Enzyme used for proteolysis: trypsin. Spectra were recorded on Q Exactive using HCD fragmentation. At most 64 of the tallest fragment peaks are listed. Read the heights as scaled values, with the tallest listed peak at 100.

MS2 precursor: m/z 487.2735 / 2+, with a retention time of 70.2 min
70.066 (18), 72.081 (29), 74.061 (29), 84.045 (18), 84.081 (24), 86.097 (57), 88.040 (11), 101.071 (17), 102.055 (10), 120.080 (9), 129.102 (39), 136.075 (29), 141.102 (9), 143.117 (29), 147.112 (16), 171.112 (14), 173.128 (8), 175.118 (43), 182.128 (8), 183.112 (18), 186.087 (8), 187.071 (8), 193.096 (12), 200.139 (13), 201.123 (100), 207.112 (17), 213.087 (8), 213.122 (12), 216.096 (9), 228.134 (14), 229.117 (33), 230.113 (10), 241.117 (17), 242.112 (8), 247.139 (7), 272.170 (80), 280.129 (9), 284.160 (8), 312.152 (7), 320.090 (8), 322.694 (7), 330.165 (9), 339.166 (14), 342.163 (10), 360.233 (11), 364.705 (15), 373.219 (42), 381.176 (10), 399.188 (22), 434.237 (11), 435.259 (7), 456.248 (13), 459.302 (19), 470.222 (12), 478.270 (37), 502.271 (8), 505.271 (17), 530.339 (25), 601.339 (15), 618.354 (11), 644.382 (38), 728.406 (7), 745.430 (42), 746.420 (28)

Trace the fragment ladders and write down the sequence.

Neutral precursor mass: 972.532 Da, from m/z 487.2735 at charge 2+.

Series: y; read from: C-terminus; start: water plus a proton (19.018):
y1 175.118: +156.100 = R
y2 360.233: +185.115 = K(+57.02)
y3 459.302: +99.069 = V
y4 530.339: +71.037 = A
y5 644.382: +114.043 = N
y6 745.430: +101.048 = T
Last y -> MH+ (whole peptide): 228.11 = a gap (could be D + L/I, or E + V, or M + P, in either order)

Series: b; read from: N-terminus; start: a proton (1.007):
b2 229.117: +228.110 = a gap (could be D + L/I, or E + V, or M + P, in either order)
b3 330.165: +101.048 = T

The steps fix (228.110 Da)TNAVK(+57.02)R, where a mass stands for residues that they leave open.

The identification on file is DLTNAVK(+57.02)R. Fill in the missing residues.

- DL: calculated 228.111, observed 228.110
Whole peptide: calculated 972.535 Da, measured 972.532.

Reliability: fairly confident
Peak assignments: 72.081 is imm V | 74.061 is imm T | 86.097 is imm L/I | 88.040 is a1 | 143.117 is int(AV-CO) | 171.112 is int(AV) | 175.118 is y1 | 186.087 is int(NA) | 201.123 is a2 | 216.096 is int(TN) | 229.117 is b2 | 312.152 is b3-H2O | 322.694 is y5++ | 330.165 is b3 | 360.233 is y2 | 364.705 is y6-NH3++ | 373.219 is y6++ | 459.302 is y3 | 478.270 is prec-H2O++ | 530.339 is y4 | 644.382 is y5 | 728.406 is y6-NH3 | 745.430 is y6